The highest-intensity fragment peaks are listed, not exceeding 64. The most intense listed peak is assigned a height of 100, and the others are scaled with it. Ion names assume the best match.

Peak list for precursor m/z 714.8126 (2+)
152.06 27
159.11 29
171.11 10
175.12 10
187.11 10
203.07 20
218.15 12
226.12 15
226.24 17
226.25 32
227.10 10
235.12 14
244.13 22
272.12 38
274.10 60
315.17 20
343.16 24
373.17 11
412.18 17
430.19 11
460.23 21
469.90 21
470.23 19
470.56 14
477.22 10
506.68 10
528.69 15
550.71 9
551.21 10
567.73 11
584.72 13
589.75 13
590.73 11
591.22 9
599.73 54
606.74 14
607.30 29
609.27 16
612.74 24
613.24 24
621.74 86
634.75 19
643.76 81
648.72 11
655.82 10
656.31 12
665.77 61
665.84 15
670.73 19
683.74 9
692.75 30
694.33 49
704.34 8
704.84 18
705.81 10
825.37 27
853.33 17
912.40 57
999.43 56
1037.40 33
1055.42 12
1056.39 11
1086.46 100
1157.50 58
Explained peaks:
1086.46: y10
1157.50: y11
912.40: y8
999.43: y9
694.33: y6
272.12: b3
607.30: y5
825.37: y7
343.16: b4
244.13: a3
460.23: y4
315.17: a4
412.18: b5-H2O
430.19: b5
705.81: prec-H2O++
175.12: y1
Peptide candidates:
1. N[Deamidated]GVASSSMSFGNNR - 98%
PTMs: deamidation on N1
Formula: C56H89N19O23S
Calculated mass: 1427.6099 Da
Mass error: +0.5 ppm
Matched intensity: 35%
Bond coverage: 9 of 13
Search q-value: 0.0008

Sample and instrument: The sample originates from Arabidopsis thaliana. Sample details: strain: Col-0; genotype: wild type; material: shoot; treatment: abscisic acid (ABA); dose: 50 µM; time: 90 min; extract: phosphopeptide enrichment (HAMMOC). The protease used was trypsin. Spectra were acquired by HCD fragmentation; the instrument was Q Exactive.